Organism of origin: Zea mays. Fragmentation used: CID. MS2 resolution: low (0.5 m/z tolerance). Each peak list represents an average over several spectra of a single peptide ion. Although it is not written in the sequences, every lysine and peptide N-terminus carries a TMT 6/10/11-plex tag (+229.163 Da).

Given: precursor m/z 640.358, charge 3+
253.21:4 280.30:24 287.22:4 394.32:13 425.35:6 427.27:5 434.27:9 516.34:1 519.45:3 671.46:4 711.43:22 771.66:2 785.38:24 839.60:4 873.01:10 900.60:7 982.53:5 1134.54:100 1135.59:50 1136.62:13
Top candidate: GFLYPIVDPEDIRR, fairly confident, 90%
Modifications: only the fixed ones
Elemental formula: C86[13C]4H140N21[15N]O24
Theoretical neutral mass: 1918.0515 Da
Annotated peaks: 280.30 -> y4^2+; 287.22 -> b1; 427.27 -> y3-NH3; 434.27 -> b2; 519.45 -> a3; 671.46 -> y5-NH3; 785.38 -> y6; 873.01 -> b13^2+; 900.60 -> y7; 982.53 -> y8-NH3; 1134.54 -> b8; 1135.59 -> b8 isotope